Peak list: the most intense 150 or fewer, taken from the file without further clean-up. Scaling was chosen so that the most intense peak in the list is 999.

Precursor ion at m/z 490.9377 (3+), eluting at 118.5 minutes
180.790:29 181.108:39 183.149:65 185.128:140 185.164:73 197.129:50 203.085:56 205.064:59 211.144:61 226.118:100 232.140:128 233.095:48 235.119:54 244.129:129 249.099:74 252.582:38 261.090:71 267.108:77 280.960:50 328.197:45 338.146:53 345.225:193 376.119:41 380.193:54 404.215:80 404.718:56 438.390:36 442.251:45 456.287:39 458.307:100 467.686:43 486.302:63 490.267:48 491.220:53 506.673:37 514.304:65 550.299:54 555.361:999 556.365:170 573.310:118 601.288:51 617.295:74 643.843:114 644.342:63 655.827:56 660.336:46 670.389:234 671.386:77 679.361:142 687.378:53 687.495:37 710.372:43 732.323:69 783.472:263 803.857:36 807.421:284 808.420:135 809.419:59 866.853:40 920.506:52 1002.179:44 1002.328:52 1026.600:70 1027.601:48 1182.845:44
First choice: LAMEDKLDPIIGR
Estimated probability: 99%
Mods: none | Molecular formula: C64H111N17O20S | Precursor error: +0.0 ppm | Matched intensity: 56% | Bond coverage: 10 of 12 | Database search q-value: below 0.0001 | Species: Chlorobaculum tepidum | Observed mass: 1469.791 Da | Order taken from the database: M3-E4, G12-R13
Peaks accounted for:
232.140 → y2
345.225 → y3
458.307 → y4
555.361 → y5
670.389 → y6
783.472 → y7
456.287 → y8^2+
1026.600 → y9
643.843 → y11^2+
679.361 → y12^2+
185.128 → b2
328.197 → y3-NH3
183.149 → int PI-CO
203.085 → int AM
211.144 → int PI
233.095 → int ME-CO
244.129 → int DK
261.090 → int ME
376.119 → int MED
556.365 → y5 isotope
644.342 → y11^2+ isotope
671.386 → y6 isotope
1027.601 → y9 isotope

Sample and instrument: Source species: Chlorobaculum tepidum TLS. The protease here was trypsin. Fragmentation technique: HCD.